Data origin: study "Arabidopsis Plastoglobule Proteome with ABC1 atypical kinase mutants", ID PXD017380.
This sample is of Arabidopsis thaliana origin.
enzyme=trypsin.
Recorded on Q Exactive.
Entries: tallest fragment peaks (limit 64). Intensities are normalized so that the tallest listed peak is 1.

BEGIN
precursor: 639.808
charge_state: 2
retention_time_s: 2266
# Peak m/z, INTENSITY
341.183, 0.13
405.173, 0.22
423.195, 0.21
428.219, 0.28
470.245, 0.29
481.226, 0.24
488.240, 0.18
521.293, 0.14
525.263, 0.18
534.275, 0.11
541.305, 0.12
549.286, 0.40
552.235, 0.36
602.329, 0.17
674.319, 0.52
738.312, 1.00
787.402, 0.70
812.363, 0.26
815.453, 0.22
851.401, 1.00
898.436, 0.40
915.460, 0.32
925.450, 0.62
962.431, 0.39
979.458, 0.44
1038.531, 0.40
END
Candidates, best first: {"DALQLWEEM[Oxidation]K": "firm, 99%"}
Formula: C56H87N13O19S | Calculated mass: 1277.5962 Da | Bond coverage: 5 of 9 | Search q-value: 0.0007 | Protein: Pentatricopeptide repeat-containing protein At5g46580, chloroplastic (At5g46580, Q9LS25) | Species: Arabidopsis thaliana | Measured neutral mass: 1277.601 Da | Stretches of unproven order: D1-L3, E8-K10
Fragment ions: 423.195 -> y(3), 552.235 -> y(4), 738.312 -> y(5), 851.401 -> y(6), 979.458 -> y(7), 428.219 -> b(4), 541.305 -> b(5), 405.173 -> y(3)-H2O, 488.240 -> y(4)-CH4SO, 674.319 -> y(5)-CH4SO, 787.402 -> y(6)-CH4SO, 915.460 -> y(7)-CH4SO, 962.431 -> y(7)-NH3, 481.226 -> y(7)-H2O^2+